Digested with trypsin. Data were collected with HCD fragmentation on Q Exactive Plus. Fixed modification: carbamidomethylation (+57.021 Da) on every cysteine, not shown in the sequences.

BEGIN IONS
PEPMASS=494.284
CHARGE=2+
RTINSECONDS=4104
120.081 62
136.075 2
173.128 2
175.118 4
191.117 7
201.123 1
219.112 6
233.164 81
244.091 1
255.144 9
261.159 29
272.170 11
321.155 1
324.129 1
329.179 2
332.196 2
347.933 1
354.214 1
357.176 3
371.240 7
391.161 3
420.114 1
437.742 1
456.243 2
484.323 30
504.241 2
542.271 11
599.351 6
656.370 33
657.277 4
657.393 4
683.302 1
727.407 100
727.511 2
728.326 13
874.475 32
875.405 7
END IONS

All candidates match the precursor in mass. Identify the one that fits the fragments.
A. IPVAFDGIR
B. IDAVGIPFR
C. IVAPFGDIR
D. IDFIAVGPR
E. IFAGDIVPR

Answer: E

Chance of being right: 99%
Peak labels: 175.118 -> y1, 272.170 -> y2, 371.240 -> y3, 484.323 -> y4, 599.351 -> y5, 656.370 -> y6, 727.407 -> y7, 874.475 -> y8, 437.742 -> y8(2+), 261.159 -> b2, 332.196 -> b3, 504.241 -> b5, 255.144 -> y2-17, 354.214 -> y3-17, 233.164 -> a2, 191.117 -> FA-28 internal, 219.112 -> FA internal, 244.091 -> AGD internal, 357.176 -> AGDI internal, 391.161 -> FAGD internal, 120.081 -> imm F